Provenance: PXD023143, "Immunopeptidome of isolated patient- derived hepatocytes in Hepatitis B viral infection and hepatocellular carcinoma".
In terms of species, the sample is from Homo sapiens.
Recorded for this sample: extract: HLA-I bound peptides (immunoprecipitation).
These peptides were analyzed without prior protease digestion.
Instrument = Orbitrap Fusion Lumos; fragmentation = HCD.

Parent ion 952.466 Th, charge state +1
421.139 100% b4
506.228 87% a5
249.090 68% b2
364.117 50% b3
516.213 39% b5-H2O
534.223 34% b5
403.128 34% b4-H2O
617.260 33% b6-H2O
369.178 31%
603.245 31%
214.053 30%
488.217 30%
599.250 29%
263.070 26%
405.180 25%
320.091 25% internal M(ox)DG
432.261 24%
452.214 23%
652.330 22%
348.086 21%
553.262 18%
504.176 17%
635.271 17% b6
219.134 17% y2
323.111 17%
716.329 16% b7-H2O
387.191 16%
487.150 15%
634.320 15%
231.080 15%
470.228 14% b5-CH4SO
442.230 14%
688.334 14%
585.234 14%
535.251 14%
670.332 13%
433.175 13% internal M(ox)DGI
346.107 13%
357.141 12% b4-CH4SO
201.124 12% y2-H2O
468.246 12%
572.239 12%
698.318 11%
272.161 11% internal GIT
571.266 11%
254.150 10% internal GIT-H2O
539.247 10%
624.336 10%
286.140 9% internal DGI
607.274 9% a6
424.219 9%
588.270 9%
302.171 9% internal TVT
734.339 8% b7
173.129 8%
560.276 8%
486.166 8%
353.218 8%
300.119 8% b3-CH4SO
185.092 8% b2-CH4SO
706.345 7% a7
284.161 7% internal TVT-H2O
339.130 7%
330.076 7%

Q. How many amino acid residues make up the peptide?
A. It has 9 residues.

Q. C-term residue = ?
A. Valine, symbol V.

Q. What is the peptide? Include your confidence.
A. TM(ox)DGITVTV
Confidence in the match: near certain
Alternative assignments: none in contention

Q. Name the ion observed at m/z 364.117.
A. m/z 364.117 is assigned as b3, that is, the first 3 residues (TMD), charge 1+.

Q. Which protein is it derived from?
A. Cytochrome P450 2E1 (CYP2E1, P05181), residues 285 to 293.